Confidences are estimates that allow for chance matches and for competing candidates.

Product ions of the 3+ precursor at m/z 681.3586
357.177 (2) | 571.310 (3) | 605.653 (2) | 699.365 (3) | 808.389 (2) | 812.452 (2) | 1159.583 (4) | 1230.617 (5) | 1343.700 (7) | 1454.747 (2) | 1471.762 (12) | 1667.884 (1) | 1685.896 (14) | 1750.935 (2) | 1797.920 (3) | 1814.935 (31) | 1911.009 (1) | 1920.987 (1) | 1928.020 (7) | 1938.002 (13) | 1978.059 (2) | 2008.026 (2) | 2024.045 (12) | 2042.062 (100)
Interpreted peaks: 808.389: y7, 1159.583: y10, 1230.617: y11, 1343.700: y12, 1471.762: y13, 1685.896: y14, 1814.935: y15, 605.653: y15^3, 1928.020: y16, 357.177: b3, 571.310: b4, 699.365: b5, 812.452: b6, 1667.884: y14-18, 1750.935: y15-64, 1797.920: y15-17, 1911.009: y16-17, 2042.062: p
What it could be:
  NLEK[+86.0368]QIATLHAQVTDM[+15.9949]K, 0.90
Mods: hydroxyisobutyrylation on K4 and oxidation on M16 | Monoisotopic mass: 2041.0514 Da | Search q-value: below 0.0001 | Source protein: Myosin-9 (Myh9, Q8VDD5) | Neutral mass: 2041.054 Da | Residues whose order the peaks leave open: T8-H10, A11-K17

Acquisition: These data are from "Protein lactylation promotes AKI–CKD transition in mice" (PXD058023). The biological source of the sample is Mus musculus. Sample details: material: kidney. Digested with trypsin. Analysis was carried out on timsTOF Pro. Peaks come from MaxQuant's processed lists, in which most multiply charged fragments are given as 1+.